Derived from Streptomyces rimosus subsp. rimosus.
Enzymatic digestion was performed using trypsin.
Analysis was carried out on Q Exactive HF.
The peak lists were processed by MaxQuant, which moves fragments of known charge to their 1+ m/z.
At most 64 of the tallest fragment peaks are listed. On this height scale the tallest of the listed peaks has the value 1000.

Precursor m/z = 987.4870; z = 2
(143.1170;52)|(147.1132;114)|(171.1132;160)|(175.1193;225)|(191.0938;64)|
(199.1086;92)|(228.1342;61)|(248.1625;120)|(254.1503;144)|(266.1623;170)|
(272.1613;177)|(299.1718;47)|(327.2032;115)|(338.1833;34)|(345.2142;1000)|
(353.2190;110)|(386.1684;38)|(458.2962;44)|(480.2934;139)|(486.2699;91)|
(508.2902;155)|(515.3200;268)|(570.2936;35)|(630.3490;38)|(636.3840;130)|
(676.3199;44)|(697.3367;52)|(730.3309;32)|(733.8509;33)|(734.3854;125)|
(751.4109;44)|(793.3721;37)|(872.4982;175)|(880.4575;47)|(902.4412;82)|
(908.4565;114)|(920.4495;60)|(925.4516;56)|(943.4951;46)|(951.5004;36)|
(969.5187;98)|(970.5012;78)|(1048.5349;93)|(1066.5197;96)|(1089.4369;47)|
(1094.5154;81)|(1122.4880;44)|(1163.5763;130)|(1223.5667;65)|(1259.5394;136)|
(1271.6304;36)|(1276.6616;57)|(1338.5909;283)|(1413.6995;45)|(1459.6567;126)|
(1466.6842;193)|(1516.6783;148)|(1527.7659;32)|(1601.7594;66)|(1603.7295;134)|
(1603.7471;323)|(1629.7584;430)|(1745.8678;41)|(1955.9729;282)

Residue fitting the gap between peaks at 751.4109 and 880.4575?
The gap amounts to 129.0466; the matching residue is glutamate (E) at residue mass 129.0426.

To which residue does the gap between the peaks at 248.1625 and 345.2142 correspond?
The difference is 97.0517, which corresponds to proline (P), residue mass 97.0528.

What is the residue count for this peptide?
Its length is 18 residues.

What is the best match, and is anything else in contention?
AVTVHKDEADMFDGLPTK
Chance of being right: 99%

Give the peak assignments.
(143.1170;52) a_2|(147.1132;114) y_1|(171.1132;160) b_2|(175.1193;225) ?|(191.0938;64) ?|
(199.1086;92) int(PT)|(228.1342;61) ?|(248.1625;120) y_2|(254.1503;144) b_3-H2O|(266.1623;170) int(HK)|
(272.1613;177) b_3|(299.1718;47) ?|(327.2032;115) y_3-H2O|(338.1833;34) int(TVH)|(345.2142;1000) y_3|
(353.2190;110) b_4-H2O|(386.1684;38) ?|(458.2962;44) y_4|(480.2934;139) a_5|(486.2699;91) ?|
(508.2902;155) b_5|(515.3200;268) y_5|(570.2936;35) ?|(630.3490;38) y_6|(636.3840;130) b_6|
(676.3199;44) ?|(697.3367;52) ?|(730.3309;32) b_13++|(733.8509;33) y_13++|(734.3854;125) b_7-NH3|
(751.4109;44) b_7|(793.3721;37) y_14-H2O++|(872.4982;175) ?|(880.4575;47) b_8|(902.4412;82) y_16++|
(908.4565;114) y_8|(920.4495;60) ?|(925.4516;56) ?|(943.4951;46) ?|(951.5004;36) b_9|
(969.5187;98) ?|(970.5012;78) ?|(1048.5349;93) ?|(1066.5197;96) b_10|(1089.4369;47) ?|
(1094.5154;81) y_10|(1122.4880;44) ?|(1163.5763;130) ?|(1223.5667;65) y_11|(1259.5394;136) ?|
(1271.6304;36) ?|(1276.6616;57) ?|(1338.5909;283) y_12|(1413.6995;45) ?|(1459.6567;126) b_13|
(1466.6842;193) y_13|(1516.6783;148) b_14|(1527.7659;32) ?|(1601.7594;66) a_15|(1603.7295;134) ?|
(1603.7471;323) y_14|(1629.7584;430) b_15|(1745.8678;41) ?|(1955.9729;282) ?

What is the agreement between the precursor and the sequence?
Calculation gives m/z 987.4855, hence an error of +1.5 ppm.

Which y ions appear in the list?
y1, y2, y3, y4, y5, y6, y8, y10, y11, y12, y13, y14 and y16.

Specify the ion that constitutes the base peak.
That's y_3 at m/z 345.2142, in other words the last 3 residues (PTK), charge 1+.

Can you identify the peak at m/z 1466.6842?
m/z 1466.6842 is labelled y_13, which refers to the last 13 residues (KDEADMFDGLPTK), charge 1+.